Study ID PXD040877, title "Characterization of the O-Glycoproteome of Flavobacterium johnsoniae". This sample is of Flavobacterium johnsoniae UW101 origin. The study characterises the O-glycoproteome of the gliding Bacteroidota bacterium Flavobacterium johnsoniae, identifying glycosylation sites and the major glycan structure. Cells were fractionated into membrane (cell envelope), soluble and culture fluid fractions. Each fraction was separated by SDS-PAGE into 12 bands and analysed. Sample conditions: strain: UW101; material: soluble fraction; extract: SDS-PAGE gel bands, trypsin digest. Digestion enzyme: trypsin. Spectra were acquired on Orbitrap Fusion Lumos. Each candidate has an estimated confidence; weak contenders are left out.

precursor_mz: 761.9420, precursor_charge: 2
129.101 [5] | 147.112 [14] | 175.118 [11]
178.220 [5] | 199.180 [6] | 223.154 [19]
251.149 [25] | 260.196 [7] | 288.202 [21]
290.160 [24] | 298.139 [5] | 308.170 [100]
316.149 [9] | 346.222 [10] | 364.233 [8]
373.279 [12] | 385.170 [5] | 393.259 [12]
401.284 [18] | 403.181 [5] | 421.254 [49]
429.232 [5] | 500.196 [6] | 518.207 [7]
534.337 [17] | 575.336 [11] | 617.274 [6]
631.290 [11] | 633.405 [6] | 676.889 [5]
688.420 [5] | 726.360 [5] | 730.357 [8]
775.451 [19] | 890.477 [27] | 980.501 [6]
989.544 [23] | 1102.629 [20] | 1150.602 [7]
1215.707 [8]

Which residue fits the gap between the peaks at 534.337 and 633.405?
Observed 99.068, residue mass 99.068, matched to valine (V).

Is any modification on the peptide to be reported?
Yes, it is modified: deamidation on N7.

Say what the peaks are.
| m/z | ion |
|---|---|
| 129.101 | y1-18 |
| 147.112 | y1 |
| 223.154 | HL-28 internal |
| 251.149 | HL internal |
| 260.196 | y2 |
| 290.160 | b3-18 |
| 298.139 | N(deam)SL-18 internal |
| 308.170 | b3 |
| 316.149 | N(deam)SL internal |
| 364.233 | HLI internal |
| 373.279 | y3 |
| 393.259 | a4 |
| 403.181 | N(deam)SLS internal |
| 421.254 | b4 |
| 429.232 | LSDL internal |
| 534.337 | b5 |
| 575.336 | y5 |
| 633.405 | b6 |
| 676.889 | y12(2+) |
| 688.420 | y6 |
| 775.451 | y7 |
| 890.477 | y8 |
| 989.544 | y9 |
| 1102.629 | y10 |
| 1150.602 | b11 |
| 1215.707 | y11 |

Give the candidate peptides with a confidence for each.
AVHLIVN(deam)SLSDLLK
Assignment confidence: 0.99

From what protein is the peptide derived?
Ferritin, Dps family protein (Fjoh_4766, A5FAK1), residues 103 to 116.

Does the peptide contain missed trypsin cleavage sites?
None.